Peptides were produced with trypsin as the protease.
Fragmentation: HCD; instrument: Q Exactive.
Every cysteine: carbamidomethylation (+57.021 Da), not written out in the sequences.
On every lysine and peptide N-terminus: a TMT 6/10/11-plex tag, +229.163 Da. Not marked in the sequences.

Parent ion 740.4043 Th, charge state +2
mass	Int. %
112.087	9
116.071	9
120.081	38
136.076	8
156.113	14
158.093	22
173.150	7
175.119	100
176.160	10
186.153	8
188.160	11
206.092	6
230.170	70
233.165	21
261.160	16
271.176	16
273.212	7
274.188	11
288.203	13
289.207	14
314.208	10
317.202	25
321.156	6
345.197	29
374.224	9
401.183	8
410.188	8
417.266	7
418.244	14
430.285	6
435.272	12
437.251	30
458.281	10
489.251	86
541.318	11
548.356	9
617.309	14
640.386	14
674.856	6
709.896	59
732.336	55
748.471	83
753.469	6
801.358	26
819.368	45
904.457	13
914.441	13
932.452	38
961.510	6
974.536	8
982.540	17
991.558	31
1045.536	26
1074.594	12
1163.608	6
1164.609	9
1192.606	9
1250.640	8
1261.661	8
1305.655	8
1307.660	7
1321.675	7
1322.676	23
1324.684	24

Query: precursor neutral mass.
The expression (m/z − 1.00728) × 2 evaluates to 1478.794 Da.

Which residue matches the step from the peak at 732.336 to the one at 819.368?
It works out to 87.032, which fits serine (S) (residue mass 87.032).

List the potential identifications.
1. SGDQDSILFIR [99%]

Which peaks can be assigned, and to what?
112.087 (imm. R-NH3), 120.081 (imm. F), 158.093 (y1-NH3), 175.119 (y1), 230.170 (cleaved tag), 233.165 (internal-LF-CO), 261.160 (internal-LF), 271.176 (y2-NH3), 288.203 (y2), 289.207 (a1), 314.208 (internal-SIL), 317.202 (b1), 374.224 (b2), 418.244 (y3-NH3), 435.272 (y3), 489.251 (b3), 548.356 (y4), 617.309 (b4), 732.336 (b5), 748.471 (y6), 801.358 (b6-H2O), 819.368 (b6), 904.457 (a7), 914.441 (b7-H2O), 932.452 (b7), 974.536 (y8-NH3), 991.558 (y8), 1045.536 (b8), 1163.608 (y10), 1164.609 (a9), 1192.606 (b9)

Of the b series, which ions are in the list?
b1, b2, b3, b4, b5, b6, b7, b8 and b9.

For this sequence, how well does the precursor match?
Against the calculated m/z of 740.4039, the error is +0.6 ppm.

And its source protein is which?
Myosin-binding protein H (Mybph, P70402), residues 230 to 240.